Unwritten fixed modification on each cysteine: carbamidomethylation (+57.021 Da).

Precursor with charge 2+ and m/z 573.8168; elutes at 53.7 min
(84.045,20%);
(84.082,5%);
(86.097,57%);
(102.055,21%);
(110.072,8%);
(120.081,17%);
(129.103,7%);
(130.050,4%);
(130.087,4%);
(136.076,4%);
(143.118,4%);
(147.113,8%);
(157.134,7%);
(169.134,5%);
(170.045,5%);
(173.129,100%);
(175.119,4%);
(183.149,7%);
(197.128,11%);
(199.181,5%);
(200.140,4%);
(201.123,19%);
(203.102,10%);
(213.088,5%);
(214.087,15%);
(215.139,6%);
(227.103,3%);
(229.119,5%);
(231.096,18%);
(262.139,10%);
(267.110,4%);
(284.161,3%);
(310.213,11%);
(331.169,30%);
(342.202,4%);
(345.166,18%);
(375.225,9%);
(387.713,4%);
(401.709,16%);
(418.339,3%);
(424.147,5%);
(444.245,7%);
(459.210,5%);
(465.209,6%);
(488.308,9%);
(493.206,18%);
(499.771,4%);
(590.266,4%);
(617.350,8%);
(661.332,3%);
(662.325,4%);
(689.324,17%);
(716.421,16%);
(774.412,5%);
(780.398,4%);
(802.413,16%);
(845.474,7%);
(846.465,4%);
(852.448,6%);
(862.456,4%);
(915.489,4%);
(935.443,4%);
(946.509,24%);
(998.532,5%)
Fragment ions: y1 = 147.113, y2 = 262.139, y3 = 375.225, y4 = 488.308, y5 = 617.350, y6 = 716.421, y8 = 946.509, b2 = 201.123, y1-H2O = 129.103, y1-NH3 = 130.087, b3-H2O = 284.161, a2 = 173.129, int(VEL) = 342.202, int(TEVE) = 459.210, imm. E-H2O = 84.045, imm. K-NH3 = 84.082, imm. L/I = 86.097, imm. E = 102.055
Call: SITEVELLDK [very strong]
Error: +0.9 ppm
Share of listed intensity explained: 48%
Cleavages seen: 7 of 9
Stretches of unproven order: S1-I2, T3-E4

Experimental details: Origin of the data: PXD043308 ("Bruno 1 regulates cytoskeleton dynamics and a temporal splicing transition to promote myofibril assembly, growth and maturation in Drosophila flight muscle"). Organism(s): Drosophila melanogaster. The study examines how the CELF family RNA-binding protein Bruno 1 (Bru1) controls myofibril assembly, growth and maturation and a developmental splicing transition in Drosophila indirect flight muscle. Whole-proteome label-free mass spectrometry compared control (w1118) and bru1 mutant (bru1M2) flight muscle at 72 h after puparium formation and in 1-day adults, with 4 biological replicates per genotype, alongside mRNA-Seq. Enzymatic digestion was performed using trypsin. Peptides were fragmented with HCD and the spectra were recorded on Q Exactive HF.